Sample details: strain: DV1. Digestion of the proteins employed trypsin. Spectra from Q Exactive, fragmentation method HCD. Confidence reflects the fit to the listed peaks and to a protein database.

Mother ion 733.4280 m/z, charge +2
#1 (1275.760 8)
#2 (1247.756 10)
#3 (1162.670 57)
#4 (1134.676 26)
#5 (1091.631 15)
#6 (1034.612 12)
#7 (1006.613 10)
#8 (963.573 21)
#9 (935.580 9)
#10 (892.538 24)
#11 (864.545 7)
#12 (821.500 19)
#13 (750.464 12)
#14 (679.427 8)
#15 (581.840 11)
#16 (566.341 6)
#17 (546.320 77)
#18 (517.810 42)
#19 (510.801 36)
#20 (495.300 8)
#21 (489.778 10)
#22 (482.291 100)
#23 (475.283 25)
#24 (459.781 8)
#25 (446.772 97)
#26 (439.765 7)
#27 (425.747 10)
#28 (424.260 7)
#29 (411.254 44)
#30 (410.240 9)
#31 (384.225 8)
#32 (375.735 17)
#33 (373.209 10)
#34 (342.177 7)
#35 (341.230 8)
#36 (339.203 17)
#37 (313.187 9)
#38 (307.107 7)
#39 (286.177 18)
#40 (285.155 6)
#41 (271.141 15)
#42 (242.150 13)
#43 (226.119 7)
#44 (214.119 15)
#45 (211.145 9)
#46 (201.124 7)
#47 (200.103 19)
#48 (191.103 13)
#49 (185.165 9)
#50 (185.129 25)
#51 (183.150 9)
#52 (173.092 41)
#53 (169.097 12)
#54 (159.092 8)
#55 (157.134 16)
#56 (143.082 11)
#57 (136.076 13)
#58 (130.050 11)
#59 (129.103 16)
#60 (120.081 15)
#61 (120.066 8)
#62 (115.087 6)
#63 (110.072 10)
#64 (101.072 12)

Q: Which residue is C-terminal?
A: That is threonine (T).

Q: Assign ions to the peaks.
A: y1+ 120.066; y2+ 191.103; b2+ 185.129; b3+ 341.230; b6+ 679.427; b7+ 750.464; b8+ 821.500; b8++ 411.254; b9+ 892.538; b9++ 446.772; b10+ 963.573; b10++ 482.291; b11+ 1034.612; b11++ 517.810; b12+ 1091.631; b12++ 546.320; b13+ 1162.670; b13++ 581.840; b14+ 1275.760; y2-H2O+ 173.092; y3-H2O+ 286.177; a2+ 157.134; a9+ 864.545; a10+ 935.580; a11+ 1006.613; a13+ 1134.676; a14+ 1247.756; int. AA-CO 115.087; int. AA 143.082; int. PL-CO 183.150; int. QA 200.103; int. PL 211.145; int. AAA 214.119; int. LQ 242.150; int. QAA 271.141; int. AAAA 285.155; int. LQA 313.187; int. PLQ 339.203; int. QAAA 342.177; int. LQAA 384.225; int. PLQA 410.240; immonium Q 101.072

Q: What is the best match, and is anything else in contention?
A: LARPLQAAAAAGALAT 0.99

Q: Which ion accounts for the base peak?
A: Assignment for m/z 482.291: b10++, i.e. the first 10 residues (LARPLQAAAA), charge 2+.

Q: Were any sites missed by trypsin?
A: There are none.

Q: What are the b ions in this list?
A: b2, b3, b6, b7, b8, b9, b10, b11, b12, b13 and b14.